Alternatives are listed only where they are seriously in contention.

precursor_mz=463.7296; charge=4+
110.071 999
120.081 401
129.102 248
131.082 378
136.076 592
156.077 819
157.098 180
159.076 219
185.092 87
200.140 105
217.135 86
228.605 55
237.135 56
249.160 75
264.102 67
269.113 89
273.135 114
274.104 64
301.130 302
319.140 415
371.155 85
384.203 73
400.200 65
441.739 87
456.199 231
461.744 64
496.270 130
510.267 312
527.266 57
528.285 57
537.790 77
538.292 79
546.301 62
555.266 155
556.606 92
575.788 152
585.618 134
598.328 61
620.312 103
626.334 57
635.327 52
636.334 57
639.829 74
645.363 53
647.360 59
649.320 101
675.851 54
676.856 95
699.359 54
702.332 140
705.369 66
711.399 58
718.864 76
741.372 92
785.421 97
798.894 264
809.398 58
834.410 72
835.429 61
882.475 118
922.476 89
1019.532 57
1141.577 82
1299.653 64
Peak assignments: [(110.071, "immonium H"), (156.077, "y1"), (136.076, "immonium Y"), (319.140, "y2"), (120.081, "immonium F"), (131.082, "internal SA-CO"), (510.267, "b9^2+"), (301.130, "y2-H2O"), (798.894, "y12^2+"), (456.199, "y3"), (159.076, "internal SA"), (157.098, "a2"), (555.266, "y4"), (575.788, "b10^2+"), (702.332, "y5"), (585.618, "y14^3+"), (882.475, "b8"), (620.312, "y9^2+"), (649.320, "b11^2+"), (676.856, "y10^2+"), (556.606, "y13^3+"), (741.372, "y11^2+"), (441.739, "b8^2+"), (185.092, "b2"), (371.155, "b4"), (538.292, "internal LRHM"), (384.203, "internal FVH"), (834.410, "y13^2+"), (400.200, "internal VHY"), (274.104, "internal SAD"), (1019.532, "b9"), (237.135, "internal VH"), (228.605, "y3^2+")]
ID: PSADELLRHMFVHYH
Conf.: secure, 99%
Theoretical neutral mass: 1850.8886 Da; Precursor error: +0.4 ppm; Intensity explained: 75%; Bonds covered: 13 of 14; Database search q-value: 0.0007; Precursor neutral mass: 1850.889 Da; Stretches of unproven order: L7-R8

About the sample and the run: Organisms in this study: Escherichia coli and Homo sapiens. Recorded for this sample: strain: A549; material: cells. Data were acquired on peptides that had not been treated with a protease. Measured on Orbitrap Exploris 480 (HCD).